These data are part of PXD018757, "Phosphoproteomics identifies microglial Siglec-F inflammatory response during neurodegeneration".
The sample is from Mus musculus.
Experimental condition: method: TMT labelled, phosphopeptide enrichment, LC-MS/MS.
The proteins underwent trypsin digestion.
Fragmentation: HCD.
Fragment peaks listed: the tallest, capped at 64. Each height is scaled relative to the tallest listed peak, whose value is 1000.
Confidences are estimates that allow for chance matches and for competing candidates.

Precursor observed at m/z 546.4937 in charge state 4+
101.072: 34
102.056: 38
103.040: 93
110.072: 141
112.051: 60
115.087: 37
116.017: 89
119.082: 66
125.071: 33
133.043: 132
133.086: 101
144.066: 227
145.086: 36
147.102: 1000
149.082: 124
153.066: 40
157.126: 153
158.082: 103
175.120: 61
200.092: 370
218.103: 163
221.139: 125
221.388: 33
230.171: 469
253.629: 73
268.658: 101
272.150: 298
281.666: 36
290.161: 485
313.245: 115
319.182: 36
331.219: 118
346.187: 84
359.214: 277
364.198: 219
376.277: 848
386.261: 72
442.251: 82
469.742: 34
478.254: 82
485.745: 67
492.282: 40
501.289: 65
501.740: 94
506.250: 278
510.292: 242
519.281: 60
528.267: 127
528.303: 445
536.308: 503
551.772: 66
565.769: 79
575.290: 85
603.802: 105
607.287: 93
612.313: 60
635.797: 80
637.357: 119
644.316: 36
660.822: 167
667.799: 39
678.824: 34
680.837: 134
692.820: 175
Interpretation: (+229.16)-EM(+15.99)PM(+15.99)C(+57.02)RQT(+79.97)GNTC(+57.02)K(+229.16)
Probability correct: 0.99
Modified residues: a TMT 6/10/11-plex tag on the N-terminus, oxidation on M2, oxidation on M4, carbamidomethylation on C5, phosphorylation on T8, carbamidomethylation on C12 and a TMT 6/10/11-plex tag on K13; Chemical formula: C77[13C]8H146N23[15N]2O31PS4; Precursor mass error: +0.5 ppm; Backbone bonds with an ion: 5 of 12; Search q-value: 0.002; Organism: Mus musculus; Precursor neutral mass: 2181.946 Da; Order taken from the database: P3-N10
Marked peaks:
376.277  y1
536.308  y2
230.171  cleaved tag
506.250  b2
359.214  b1
133.043  imm(C(cam))
637.357  y3
331.219  a1
268.658  y2 2+
478.254  a2
442.251  b2-CH4SO
519.281  y2-NH3
667.799  b9-H3PO4 2+
102.056  imm(E)
319.182  y3 2+
101.072  imm(Q)